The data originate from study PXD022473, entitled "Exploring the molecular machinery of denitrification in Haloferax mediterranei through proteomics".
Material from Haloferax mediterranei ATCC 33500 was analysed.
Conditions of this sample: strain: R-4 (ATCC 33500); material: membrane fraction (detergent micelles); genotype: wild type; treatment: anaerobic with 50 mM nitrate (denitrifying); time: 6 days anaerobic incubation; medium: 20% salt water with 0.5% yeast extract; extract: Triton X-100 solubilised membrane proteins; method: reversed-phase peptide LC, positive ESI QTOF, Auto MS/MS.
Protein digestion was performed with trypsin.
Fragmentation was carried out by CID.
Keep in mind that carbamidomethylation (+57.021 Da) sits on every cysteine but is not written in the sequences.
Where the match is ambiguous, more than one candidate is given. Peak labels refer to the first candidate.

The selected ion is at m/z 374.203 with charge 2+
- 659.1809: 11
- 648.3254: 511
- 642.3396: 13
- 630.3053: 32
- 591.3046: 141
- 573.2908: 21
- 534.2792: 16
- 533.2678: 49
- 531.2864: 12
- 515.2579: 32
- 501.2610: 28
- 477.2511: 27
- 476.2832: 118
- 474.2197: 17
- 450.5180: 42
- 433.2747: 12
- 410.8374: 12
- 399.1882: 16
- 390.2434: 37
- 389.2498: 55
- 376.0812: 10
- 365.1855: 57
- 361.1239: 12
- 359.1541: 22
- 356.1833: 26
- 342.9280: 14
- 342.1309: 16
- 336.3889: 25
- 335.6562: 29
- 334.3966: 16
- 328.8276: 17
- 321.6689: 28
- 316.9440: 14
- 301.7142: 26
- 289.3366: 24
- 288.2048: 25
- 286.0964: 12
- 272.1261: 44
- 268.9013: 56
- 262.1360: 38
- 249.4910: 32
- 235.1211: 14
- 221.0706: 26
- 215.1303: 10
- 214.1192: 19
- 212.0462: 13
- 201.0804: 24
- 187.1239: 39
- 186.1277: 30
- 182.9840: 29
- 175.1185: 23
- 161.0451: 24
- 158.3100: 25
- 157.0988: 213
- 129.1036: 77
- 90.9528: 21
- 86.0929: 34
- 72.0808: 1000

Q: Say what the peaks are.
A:
72.0808	V immonium
129.1036	a2
157.0988	b2
175.1185	y1
272.1261	b3
288.2048	y2
359.1541	b4
389.2498	y3
476.2832	y4
573.2908	b6
591.3046	y5
648.3254	y6

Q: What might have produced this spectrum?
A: VGDSTIR (prob. 0.99)

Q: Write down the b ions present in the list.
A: b2, b3, b4 and b6.

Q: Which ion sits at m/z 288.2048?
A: You are looking at y2 at m/z 288.2048, which corresponds to the last 2 residues (IR), charge 1+.

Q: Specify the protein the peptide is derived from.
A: 30S ribosomal protein S1 (HFX_1469, I3R4L7), residues 42 to 48.

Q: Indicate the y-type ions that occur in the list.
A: y1, y2, y3, y4, y5 and y6.